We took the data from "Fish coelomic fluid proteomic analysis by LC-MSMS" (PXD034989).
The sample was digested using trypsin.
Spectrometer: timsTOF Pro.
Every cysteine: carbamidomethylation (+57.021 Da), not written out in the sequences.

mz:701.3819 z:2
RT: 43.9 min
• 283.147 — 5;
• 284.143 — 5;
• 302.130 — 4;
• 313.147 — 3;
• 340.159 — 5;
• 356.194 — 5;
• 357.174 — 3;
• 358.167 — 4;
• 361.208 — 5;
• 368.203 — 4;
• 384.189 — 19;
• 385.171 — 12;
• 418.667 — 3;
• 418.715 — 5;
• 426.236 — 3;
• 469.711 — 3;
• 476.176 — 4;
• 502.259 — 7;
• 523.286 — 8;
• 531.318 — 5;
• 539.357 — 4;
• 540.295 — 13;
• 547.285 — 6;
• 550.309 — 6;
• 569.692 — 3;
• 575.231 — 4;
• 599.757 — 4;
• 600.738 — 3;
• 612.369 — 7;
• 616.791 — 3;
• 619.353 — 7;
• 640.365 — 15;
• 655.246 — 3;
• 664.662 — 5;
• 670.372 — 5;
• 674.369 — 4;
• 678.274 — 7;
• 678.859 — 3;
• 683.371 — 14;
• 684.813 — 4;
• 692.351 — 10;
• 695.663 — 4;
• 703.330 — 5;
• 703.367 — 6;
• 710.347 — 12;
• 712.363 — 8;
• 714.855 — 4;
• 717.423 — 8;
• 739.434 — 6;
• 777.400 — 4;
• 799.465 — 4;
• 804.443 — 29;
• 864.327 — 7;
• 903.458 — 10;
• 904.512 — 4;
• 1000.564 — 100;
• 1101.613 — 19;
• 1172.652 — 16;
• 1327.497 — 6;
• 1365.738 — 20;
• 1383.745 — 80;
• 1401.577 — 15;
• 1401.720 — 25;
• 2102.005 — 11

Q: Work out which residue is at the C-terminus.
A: Residue: lysine (K).

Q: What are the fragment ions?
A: y3 +VDK at 361.208, y5 +AV at 531.318, y7 +VS at 717.423, y8 +S at 804.443, y10 +PV at 1000.564, y11 +T at 1101.613, y12 +A at 1172.652, b4-H2O at 384.189, b4-NH3 at 385.171

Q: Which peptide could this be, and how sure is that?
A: QTATPVSVSAVVDK, 0.99